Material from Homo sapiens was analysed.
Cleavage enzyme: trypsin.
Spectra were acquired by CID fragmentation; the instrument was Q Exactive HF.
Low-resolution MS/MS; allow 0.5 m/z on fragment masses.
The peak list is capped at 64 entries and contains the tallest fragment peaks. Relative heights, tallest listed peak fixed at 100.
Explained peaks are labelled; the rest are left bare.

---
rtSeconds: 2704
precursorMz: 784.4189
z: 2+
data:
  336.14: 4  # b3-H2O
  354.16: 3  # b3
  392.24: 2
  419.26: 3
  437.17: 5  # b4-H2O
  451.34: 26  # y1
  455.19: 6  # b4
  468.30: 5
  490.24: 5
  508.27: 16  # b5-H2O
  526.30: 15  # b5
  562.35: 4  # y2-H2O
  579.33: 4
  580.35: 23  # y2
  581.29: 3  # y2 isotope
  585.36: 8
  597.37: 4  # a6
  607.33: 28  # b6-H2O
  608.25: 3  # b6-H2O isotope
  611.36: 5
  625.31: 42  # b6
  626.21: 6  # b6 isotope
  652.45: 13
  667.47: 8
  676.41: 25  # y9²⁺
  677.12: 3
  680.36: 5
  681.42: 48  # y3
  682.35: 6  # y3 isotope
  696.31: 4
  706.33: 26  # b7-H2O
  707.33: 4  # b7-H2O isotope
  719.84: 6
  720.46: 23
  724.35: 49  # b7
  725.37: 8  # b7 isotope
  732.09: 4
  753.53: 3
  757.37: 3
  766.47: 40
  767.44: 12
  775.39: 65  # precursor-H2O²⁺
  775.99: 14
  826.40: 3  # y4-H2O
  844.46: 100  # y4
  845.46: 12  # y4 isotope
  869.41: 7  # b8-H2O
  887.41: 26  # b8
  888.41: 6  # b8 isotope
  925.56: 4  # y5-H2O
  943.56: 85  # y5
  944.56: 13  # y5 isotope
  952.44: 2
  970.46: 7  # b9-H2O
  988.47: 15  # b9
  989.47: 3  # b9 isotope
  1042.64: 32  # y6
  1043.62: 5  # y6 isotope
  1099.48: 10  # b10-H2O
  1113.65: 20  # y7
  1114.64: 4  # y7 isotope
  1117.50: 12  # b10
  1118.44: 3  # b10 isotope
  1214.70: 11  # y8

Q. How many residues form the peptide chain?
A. Its length is 11 residues.

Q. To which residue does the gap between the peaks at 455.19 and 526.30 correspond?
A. A difference of 71.11 is observed; it matches alanine (A), residue mass 71.04.

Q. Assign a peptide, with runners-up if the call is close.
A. ESHTAVVYTEK[+304.2071] (99%)

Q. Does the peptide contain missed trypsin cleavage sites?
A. Zero missed sites.

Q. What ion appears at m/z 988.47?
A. The ion observed at m/z 988.47 is b9. It represents the first 9 residues (ESHTAVVYT), charge 1+.

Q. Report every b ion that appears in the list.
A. b3, b4, b5, b6, b7, b8, b9 and b10.